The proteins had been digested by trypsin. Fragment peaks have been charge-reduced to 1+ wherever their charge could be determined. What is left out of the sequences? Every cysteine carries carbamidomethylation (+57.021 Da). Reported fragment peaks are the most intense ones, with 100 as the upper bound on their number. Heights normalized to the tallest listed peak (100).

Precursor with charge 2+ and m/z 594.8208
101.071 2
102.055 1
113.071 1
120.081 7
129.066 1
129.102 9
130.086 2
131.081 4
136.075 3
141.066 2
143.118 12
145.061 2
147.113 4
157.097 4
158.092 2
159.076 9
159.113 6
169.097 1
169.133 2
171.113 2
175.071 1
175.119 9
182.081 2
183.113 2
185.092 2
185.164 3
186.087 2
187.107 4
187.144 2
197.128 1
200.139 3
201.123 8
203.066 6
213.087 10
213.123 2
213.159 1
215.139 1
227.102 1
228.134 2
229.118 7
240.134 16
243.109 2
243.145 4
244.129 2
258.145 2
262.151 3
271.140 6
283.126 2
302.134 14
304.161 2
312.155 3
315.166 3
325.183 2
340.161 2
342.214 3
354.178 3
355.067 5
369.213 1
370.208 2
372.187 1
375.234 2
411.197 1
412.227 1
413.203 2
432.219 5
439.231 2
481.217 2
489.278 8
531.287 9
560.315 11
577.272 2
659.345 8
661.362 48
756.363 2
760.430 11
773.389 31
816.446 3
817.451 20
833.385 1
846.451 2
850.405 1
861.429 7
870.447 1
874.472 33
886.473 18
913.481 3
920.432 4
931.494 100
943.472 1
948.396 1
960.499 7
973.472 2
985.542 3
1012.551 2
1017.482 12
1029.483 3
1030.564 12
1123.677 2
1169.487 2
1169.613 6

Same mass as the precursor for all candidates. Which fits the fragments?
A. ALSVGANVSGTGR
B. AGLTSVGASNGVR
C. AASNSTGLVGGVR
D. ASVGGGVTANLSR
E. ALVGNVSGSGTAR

D, namely ASVGGGVTANLSR.

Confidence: very high
Matched peaks: 129.10 = internal VG-CO, 131.08 = a2, 141.07 = b2-H2O, 157.10 = internal VG, 158.09 = y1-NH3, 159.08 = b2, 159.11 = internal SV-CO, 169.10 = internal SV-H2O, 175.12 = y1, 183.11 = internal VT-H2O, 186.09 = internal AN, 187.11 = internal SV, 200.14 = internal NL-CO, 201.12 = internal VT, 228.13 = internal NL, 240.13 = b3-H2O, 244.13 = internal SVG, 258.15 = b3, 262.15 = y2, 271.14 = internal VGGG, 315.17 = b4, 354.18 = b5-H2O, 372.19 = b5, 375.23 = y3, 411.20 = b6-H2O, 489.28 = y4, 560.32 = y5, 661.36 = y6, 760.43 = y7, 817.45 = y8, 874.47 = y9, 913.48 = y10-H2O, 931.49 = y10, 1012.55 = y11-H2O, 1030.56 = y11